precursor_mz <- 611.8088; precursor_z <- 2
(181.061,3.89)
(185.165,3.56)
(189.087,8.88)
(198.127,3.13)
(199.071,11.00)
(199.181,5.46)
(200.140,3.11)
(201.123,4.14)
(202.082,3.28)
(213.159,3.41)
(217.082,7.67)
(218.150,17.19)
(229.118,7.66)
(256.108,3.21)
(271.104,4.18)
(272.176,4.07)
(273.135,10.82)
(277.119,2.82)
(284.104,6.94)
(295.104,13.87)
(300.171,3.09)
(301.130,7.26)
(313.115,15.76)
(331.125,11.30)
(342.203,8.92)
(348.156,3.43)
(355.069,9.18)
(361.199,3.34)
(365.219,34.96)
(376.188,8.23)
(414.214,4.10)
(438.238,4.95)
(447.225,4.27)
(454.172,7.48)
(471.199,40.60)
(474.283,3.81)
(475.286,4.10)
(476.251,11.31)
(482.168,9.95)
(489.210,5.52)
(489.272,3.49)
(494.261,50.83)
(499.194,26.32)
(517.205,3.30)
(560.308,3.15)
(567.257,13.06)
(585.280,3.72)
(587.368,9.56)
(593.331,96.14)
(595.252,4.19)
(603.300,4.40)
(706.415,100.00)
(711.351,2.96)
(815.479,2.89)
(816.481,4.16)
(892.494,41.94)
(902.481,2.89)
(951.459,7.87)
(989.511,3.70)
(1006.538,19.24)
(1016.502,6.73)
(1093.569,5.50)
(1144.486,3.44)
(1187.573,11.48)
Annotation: 218.150: y2, 365.219: y3, 494.261: y4, 593.331: y5, 706.415: y6, 892.494: y7, 1006.538: y8, 1093.569: y9, 217.082: b2, 331.125: b3, 517.205: b4, 200.140: y2-H2O, 201.123: y2-NH3, 476.251: y4-H2O, 438.238: y7-NH3(2+), 989.511: y8-NH3, 199.071: b2-H2O, 313.115: b3-H2O, 499.194: b4-H2O, 711.351: b6-H2O, 189.087: a2, 489.210: a4, 603.300: parent-NH3(2+), 185.165: int LV-CO, 202.082: int SN, 213.159: int LV, 229.118: int VE, 272.176: int WL-CO, 273.135: int NW-CO, 277.119: int EF, 300.171: int WL, 301.130: int NW, 342.203: int LVE, 348.156: int EFA, 376.188: int VEF, 414.214: int NWL, 447.225: int VEFA, 489.272: int LVEF
What it could be:
#1 ESNWLVEFAK, probability 99%
Modified residues: none | Formula: C57H83N13O17 | Theoretical neutral mass: 1221.6030 Da | Precursor error: +0.0 ppm | From protein: RNA cytidine acetyltransferase (KRE33, P53914) | Protein positions: 770-779 | Stretches of unproven order: A9-K10

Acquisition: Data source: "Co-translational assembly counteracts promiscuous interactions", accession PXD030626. Species sampled: Saccharomyces cerevisiae. The sample: material: affinity pull-down eluate. The protein sample was treated with trypsin for digestion. Source instrument: Orbitrap Fusion Lumos. Note that fragments of known charge are reported as if singly charged.